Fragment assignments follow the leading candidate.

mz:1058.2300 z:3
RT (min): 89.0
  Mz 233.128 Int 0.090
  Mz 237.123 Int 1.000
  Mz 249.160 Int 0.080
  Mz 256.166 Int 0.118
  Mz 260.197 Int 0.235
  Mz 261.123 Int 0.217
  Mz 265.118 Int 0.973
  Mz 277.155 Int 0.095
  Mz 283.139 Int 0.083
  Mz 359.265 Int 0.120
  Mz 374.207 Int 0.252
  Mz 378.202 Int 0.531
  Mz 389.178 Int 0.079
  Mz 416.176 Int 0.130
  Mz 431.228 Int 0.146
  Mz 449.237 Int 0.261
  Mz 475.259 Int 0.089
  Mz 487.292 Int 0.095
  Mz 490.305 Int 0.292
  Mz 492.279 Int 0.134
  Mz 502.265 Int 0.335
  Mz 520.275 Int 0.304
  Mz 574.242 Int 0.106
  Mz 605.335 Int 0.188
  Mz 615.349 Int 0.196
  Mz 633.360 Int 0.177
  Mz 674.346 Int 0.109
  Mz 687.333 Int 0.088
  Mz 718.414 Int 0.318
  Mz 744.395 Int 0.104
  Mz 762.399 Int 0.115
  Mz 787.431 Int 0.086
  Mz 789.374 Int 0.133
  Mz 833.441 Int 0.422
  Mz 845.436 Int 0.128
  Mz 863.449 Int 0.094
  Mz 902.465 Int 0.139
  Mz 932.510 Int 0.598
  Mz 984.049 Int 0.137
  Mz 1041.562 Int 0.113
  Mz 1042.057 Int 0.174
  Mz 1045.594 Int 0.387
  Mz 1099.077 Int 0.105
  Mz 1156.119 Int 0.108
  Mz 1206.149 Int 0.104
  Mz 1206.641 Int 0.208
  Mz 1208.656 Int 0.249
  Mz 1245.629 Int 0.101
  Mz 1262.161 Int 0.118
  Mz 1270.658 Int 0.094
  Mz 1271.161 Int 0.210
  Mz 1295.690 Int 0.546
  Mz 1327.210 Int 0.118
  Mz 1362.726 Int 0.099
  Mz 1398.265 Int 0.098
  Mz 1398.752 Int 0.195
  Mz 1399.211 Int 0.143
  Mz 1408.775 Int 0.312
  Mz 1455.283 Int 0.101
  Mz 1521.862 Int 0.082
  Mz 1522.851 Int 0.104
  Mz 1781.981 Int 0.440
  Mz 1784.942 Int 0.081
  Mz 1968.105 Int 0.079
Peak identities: 260.20 is y2; 359.27 is y3; 490.31 is y4; 605.34 is y5; 718.41 is y6; 833.44 is y7; 932.51 is y8; 1045.59 is y9; 1208.66 is y10; 1295.69 is y11; 1408.78 is y12; 1521.86 is y13; 1781.98 is y15; 984.05 is y17^2+; 1041.56 is y18^2+; 1099.08 is y19^2+; 1206.15 is y21^2+; 1270.66 is y22^2+; 1327.21 is y23^2+; 1362.73 is y24^2+; 265.12 is b2; 378.20 is b3; 449.24 is b4; 520.28 is b5; 633.36 is b6; 762.40 is b7; 863.45 is b8; 1262.16 is y22-NH3^2+; 431.23 is b4-H2O; 502.27 is b5-H2O; 615.35 is b6-H2O; 744.40 is b7-H2O; 845.44 is b8-H2O; 237.12 is a2; 492.28 is a5; 233.13 is int(PY-CO); 249.16 is int(YL-CO); 256.17 is int(LAA); 261.12 is int(PY); 277.16 is int(YL); 374.21 is int(PYI); 416.18 is int(DN[+0.9840]GK); 487.29 is int(PYII); 1042.06 is y18^2+ iso1; 1206.64 is y21^2+ iso1; 1271.16 is y22^2+ iso1
Candidates, best first:
  TYLAALETLDN[+0.9840]GKPYIISYLVDLDMVLK	99%
Modifications: deamidation on N11; Calculated monoisotopic mass: 3171.6665 Da; Mass error: +0.5 ppm; Share of listed intensity explained: 85%; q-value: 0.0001; Protein match: Aldehyde dehydrogenase, mitochondrial (ALDH2, P20000); Location: 120-147; Species: Bos taurus; Residues the ladder does not order: T1-Y2, G12-K13, P14-Y15, L27-K28

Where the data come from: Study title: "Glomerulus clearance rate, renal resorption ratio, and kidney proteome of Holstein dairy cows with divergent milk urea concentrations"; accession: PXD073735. The analysed material came from Bos taurus. Conditions of this sample: strain: German Holstein; material: kidney cortex and medulla; medium: total mixed ration, 15% crude protein. Proteolysis was carried out with trypsin. Instrument = Q Exactive HF.